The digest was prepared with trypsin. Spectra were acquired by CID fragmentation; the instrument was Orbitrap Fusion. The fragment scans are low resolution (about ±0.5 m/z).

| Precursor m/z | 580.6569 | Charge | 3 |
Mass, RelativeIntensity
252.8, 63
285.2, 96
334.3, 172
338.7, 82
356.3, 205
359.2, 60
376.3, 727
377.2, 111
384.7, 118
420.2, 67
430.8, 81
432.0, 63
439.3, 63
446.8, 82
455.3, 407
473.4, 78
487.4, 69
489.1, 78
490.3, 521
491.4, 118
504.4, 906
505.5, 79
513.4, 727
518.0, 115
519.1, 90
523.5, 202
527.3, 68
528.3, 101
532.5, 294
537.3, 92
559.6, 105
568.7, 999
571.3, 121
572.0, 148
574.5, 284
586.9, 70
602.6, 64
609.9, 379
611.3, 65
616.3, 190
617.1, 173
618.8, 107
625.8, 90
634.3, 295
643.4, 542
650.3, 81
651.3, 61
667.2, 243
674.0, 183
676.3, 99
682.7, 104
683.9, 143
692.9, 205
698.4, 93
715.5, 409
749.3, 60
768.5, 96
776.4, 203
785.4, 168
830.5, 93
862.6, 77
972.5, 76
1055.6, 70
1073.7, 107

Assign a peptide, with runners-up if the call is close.
AVNAVLFDAATYQK[TMT6plex], secure, 99%

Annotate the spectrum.
252.8  y2++
285.2  b3+
334.3  y3++
356.3  b4+
359.2  y1-NH3+
376.3  y1+
377.2  y1+ iso1
455.3  b5+
504.4  y2+
505.5  y2+ iso1
513.4  y7++
528.3  b11-H2O++
537.3  b11++
586.9  y8++
609.9  b12-H2O++
618.8  b12++
643.4  y9++
674.0  b13-H2O++
692.9  y10++
715.5  b7+
768.5  y4+
785.4  y12++
830.5  b8+
972.5  b10+
1055.6  b11-H2O+
1073.7  b11+

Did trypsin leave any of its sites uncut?
No, none.

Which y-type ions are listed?
y1, y2, y3, y4, y7, y8, y9, y10 and y12.